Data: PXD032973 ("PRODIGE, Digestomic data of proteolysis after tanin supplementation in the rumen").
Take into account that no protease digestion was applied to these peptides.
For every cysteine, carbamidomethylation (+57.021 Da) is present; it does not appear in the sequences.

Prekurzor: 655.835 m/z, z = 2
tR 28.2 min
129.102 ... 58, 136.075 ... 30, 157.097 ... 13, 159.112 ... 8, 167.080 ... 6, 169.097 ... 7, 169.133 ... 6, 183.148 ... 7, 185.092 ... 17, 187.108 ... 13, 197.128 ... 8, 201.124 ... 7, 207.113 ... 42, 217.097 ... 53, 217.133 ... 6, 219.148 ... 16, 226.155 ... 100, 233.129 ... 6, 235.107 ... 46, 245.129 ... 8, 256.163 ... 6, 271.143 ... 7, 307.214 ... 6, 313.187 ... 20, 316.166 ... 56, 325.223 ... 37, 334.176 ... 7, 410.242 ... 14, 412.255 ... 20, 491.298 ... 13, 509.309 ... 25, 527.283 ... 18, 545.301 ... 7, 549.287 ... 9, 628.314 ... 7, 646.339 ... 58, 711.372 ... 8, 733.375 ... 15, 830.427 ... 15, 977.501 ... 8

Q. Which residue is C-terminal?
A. Threonine [T].

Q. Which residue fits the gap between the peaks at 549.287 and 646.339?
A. The interval measures 97.052 and matches proline (P), residue mass 97.053.

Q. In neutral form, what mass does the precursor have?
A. By the relation M = (m/z − 1.00728) × 2, M is 1309.655 Da.

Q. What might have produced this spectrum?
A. {"FSVFPSPKVSDT": 0.99}

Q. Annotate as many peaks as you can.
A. y5 549.287 | y6 +P 646.339 | y7 +S 733.375 | y8 +P 830.427 | y9 +F 977.501 | b2 +FS 235.107 | b3 +V 334.176 | b2-H2O 217.097 | b3-H2O 316.166 | a2 207.113 | SPK internal 313.187 | PKV internal 325.223 | PSPK internal 410.242 | SPKV internal 412.255 | PSPKV internal 509.309 | PKVSD internal 527.283

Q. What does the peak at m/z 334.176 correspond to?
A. Peak at m/z 334.176, assigned b3: the first 3 residues (FSV), charge 1+.

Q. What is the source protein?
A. Tubulin beta chain (MtrunA17_Chr4g0007371, A0A396HZZ8, Medicago truncatula), residues 169 to 180 (not unique: other genes encoding it, 16).